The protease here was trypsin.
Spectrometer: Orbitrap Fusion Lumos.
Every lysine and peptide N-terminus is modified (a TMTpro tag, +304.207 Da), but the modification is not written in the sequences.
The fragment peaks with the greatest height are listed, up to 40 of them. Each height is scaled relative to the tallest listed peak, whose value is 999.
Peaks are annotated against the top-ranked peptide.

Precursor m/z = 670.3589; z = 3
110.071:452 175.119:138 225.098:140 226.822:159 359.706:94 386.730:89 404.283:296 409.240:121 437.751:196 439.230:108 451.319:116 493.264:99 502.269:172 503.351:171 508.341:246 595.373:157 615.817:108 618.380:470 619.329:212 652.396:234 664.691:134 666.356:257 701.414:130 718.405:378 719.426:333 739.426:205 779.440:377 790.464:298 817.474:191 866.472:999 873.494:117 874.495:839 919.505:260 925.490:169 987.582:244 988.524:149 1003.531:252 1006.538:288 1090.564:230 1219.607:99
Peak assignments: y1 175.119 | y3 439.230 | y5 666.356 | y6 779.440 | y7 866.472 | y8 1003.531 | y8^2 502.269 | y9 1090.564 | y10 1219.607 | b1 404.283 | b2 503.351 | b3 618.380 | b4 719.426 | b5 790.464 | b6 919.505 | b7 1006.538 | b9^2 615.817 | y8-H2O^2 493.264 | b4-H2O 701.414 | b7-H2O 988.524 | int(SH) 225.098 | imm. H 110.071
Sequences that fit:
1. VVDTAESHSLNLTYR - 99%
Mods: only the fixed ones
Calculated monoisotopic mass: 2008.0550 Da
Backbone bonds with an ion: 12 of 14
Order taken from the database: N11-L12, T13-Y14
Probably co-isolated: QGEVVGIVGESGSGK [z=3] - y1 451.319 | y2 508.341 | y3 595.373 | y4 652.396 | b4 718.405 | y5 739.426 | b5 817.474 | b6 874.495 | y7 925.490 | b7 987.582